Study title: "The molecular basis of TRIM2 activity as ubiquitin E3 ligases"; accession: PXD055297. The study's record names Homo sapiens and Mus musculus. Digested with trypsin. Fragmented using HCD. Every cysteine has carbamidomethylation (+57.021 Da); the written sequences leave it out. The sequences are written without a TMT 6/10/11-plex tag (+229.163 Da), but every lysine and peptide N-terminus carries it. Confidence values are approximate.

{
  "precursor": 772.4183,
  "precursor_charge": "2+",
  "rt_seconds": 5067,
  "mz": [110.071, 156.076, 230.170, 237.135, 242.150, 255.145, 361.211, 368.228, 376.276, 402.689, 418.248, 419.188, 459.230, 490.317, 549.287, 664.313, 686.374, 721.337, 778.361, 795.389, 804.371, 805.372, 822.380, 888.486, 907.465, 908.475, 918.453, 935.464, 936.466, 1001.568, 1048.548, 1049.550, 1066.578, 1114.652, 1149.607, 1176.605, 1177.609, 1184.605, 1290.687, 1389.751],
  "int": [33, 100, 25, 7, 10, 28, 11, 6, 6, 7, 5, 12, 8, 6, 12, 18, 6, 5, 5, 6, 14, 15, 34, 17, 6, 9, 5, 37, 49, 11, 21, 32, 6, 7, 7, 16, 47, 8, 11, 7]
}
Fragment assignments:
156.076  y1 +H
255.145  y2 +V
368.228  y3 +I
549.287  b3 +GFD
664.313  b4 +D
721.337  b5 +G
822.380  b6 +T
935.464  b7 +L
1048.548  b8 +L
1176.605  b9 +Q
237.135  y2-H2O
804.371  b6-H2O
907.465  a7
242.150  LQ internal
110.071  immonium H
230.170  cleaved tag
Rank 1: GFDDGTLLQIVH
Probability correct: 0.99
Modifications: only the fixed ones
Formula: C67[13C]4H111N16[15N]O21
Calculated monoisotopic mass: 1542.8245 Da
Mass error: -1.6 ppm
Explained intensity: 55%
Cleavages seen: 9 of 11
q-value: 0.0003
Taxon: Mus musculus
Termini: one end was not made by the enzyme
Order not shown by the fragments: G1-D3